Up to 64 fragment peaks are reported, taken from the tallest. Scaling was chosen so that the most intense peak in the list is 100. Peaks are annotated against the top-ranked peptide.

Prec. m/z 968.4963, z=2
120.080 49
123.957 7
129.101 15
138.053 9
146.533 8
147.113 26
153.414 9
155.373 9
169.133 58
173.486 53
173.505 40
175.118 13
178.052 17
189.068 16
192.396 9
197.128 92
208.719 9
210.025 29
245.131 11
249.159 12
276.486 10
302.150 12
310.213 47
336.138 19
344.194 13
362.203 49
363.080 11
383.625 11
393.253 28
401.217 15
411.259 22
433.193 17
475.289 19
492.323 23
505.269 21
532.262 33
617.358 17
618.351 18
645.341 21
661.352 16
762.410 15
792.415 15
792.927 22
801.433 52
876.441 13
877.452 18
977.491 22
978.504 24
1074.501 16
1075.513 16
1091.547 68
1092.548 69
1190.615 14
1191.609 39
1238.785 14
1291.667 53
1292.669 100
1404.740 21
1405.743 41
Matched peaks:
147.113: y1 +K
362.203: y3 +SQ
475.289: y4 +I
661.352: y6 +GE
762.410: y7 +T
876.441: y8 +N
977.491: y9 +T
1091.547: y10 +N
1190.615: y11 +V
1291.667: y12 +T
1404.740: y13 +I
189.068: b2 +MG
336.138: b3 +F
433.193: b4 +P
532.262: b5 +V
645.341: b6 +I
129.101: y1-H2O
344.194: y3-H2O
1074.501: y10-NH3
792.415: y15-NH3^2
302.150: int. GFP
310.213: int. PVI
401.217: int. GFPV
411.259: int. PVIT
120.080: imm F
1075.513: y10-NH3 13C
1092.548: y10 13C
Shortlist:
1. MGFPVITVNTNTGEISQK 0.99
Monoisotopic mass: 1934.9772 Da | Matched intensity: 46% | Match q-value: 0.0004 | Protein match: Aminopeptidase N (Anpep, P97449) | Species: Mus musculus | Precursor neutral mass: 1934.978 Da

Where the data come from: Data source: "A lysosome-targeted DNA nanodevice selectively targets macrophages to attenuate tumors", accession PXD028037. Sample: Mus musculus. Protein digestion was performed with trypsin. Which instrument and fragmentation? Orbitrap Fusion Lumos and HCD.